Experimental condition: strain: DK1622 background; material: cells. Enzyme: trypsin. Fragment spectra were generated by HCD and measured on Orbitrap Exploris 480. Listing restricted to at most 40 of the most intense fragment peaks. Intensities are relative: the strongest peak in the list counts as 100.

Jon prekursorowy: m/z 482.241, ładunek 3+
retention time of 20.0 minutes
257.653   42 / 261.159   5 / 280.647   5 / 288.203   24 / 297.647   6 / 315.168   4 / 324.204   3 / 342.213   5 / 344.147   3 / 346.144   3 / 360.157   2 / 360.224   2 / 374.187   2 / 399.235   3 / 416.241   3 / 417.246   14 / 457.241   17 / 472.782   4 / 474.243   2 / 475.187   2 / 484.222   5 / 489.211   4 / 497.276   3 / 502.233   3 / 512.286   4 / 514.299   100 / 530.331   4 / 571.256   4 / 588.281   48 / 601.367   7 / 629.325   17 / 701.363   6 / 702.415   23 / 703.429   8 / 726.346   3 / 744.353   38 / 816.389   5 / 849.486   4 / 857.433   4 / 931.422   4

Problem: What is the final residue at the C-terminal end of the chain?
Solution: Arginine (R)

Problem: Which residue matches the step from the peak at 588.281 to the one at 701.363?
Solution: That is a gap of 113.082, so it matches leucine or isoleucine (L/I) (residue mass 113.084).

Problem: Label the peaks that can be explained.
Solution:
* 257.65 = y4++
* 288.20 = y2+
* 315.17 = y5++
* 324.20 = b3-H2O+
* 342.21 = b3+
* 344.15 = int LDD
* 346.14 = int VDM
* 360.16 = int DML
* 399.24 = y3-H2O+
* 417.25 = y3+
* 457.24 = b4+
* 475.19 = int DMLD
* 497.28 = y4-NH3+
* 514.30 = y4+
* 571.26 = b5-NH3+
* 588.28 = b5+
* 629.33 = y5+
* 701.36 = b6+
* 726.35 = y6-H2O+
* 744.35 = y6+
* 816.39 = b7+
* 857.43 = y7+
* 931.42 = b8+

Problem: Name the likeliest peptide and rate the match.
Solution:
1. NKVDMLDDPELR: 99%